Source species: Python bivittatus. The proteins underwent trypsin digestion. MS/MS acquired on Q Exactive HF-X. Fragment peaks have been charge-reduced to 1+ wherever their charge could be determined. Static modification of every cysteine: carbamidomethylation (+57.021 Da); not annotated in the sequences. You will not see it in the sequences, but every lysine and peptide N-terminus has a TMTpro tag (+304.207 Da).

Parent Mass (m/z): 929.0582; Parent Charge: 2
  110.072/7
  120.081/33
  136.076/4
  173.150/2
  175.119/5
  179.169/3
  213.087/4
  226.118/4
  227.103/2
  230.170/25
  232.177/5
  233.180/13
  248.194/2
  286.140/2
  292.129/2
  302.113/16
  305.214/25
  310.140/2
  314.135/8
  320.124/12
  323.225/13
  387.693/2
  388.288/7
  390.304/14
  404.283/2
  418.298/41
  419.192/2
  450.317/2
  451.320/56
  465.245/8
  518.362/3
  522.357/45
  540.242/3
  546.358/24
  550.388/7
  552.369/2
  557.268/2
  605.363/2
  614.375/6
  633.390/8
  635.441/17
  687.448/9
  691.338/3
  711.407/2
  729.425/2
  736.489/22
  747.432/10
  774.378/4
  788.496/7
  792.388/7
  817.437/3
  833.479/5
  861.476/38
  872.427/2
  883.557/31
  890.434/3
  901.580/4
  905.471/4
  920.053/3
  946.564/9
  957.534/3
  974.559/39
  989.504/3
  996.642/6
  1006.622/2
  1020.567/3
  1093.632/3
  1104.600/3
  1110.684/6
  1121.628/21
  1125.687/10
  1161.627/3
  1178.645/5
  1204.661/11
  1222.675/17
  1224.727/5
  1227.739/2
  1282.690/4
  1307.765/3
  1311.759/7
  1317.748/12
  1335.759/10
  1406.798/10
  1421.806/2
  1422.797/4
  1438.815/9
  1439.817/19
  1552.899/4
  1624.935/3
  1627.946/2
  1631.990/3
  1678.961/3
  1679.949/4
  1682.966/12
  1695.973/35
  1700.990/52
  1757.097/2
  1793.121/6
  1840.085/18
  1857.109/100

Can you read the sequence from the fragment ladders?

The precursor has m/z 929.0582 and charge 2+, which gives a neutral mass of 1856.102 Da.

y-ion series, C-terminus onward, starting at 19.018 (water plus a proton):
y1 451.320: +432.302 = K(+304.21)
y2 522.357: +71.037 = A
y3 635.441: +113.084 = L/I
y4 736.489: +101.048 = T
y5 883.557: +147.068 = F
y6 996.642: +113.085 = L/I
y7 1110.684: +114.042 = N
y8 1224.727: +114.043 = N
y9 1311.759: +87.032 = S
y10 1439.817: +128.058 = Q
MH+ exceeds the last y ion by 417.29, corresponding to L/I with the terminal +304.21

b series, N-terminal end first, starting from the mass of a proton (1.007):
b1 418.298: +417.291 = L/I with the terminal +304.21
b2 546.358: +128.060 = Q
b3 633.390: +87.032 = S
b4 747.432: +114.042 = N
b5 861.476: +114.044 = N
b6 974.559: +113.083 = L/I
b7 1121.628: +147.069 = F
b8 1222.675: +101.047 = T
b9 1335.759: +113.084 = L/I
b10 1406.798: +71.039 = A
Spacing between the final b ion and MH+ minus water: 432.30 = K(+304.21)

Record: peptide LQSNNIFTIAK, matched; mass 1856.102 Da, calculated. Caveat: nothing in these steps tells L from I.

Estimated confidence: very strong
Interpreted peaks: imm. F at 120.08, intact tag at 305.21, a1 at 390.30, b1 at 418.30, y1 at 451.32, a2 at 518.36, y2 at 522.36, b2 at 546.36, b3 at 633.39, y3 at 635.44, y10-H2O++ at 711.41, b4-H2O at 729.43, y4 at 736.49, b4 at 747.43, a5 at 833.48, b5 at 861.48, y5 at 883.56, prec-H2O++ at 920.05, a6 at 946.56, b6-NH3 at 957.53, b6 at 974.56, y6 at 996.64, a7 at 1093.63, b7-NH3 at 1104.60, y7 at 1110.68, b7 at 1121.63, b8-H2O at 1204.66, b8 at 1222.68, y8 at 1224.73, a9 at 1307.77, y9 at 1311.76, b9-H2O at 1317.75, b9 at 1335.76, b10 at 1406.80, y10-H2O at 1421.81, y10-NH3 at 1422.80, y10 at 1439.82, prec at 1857.11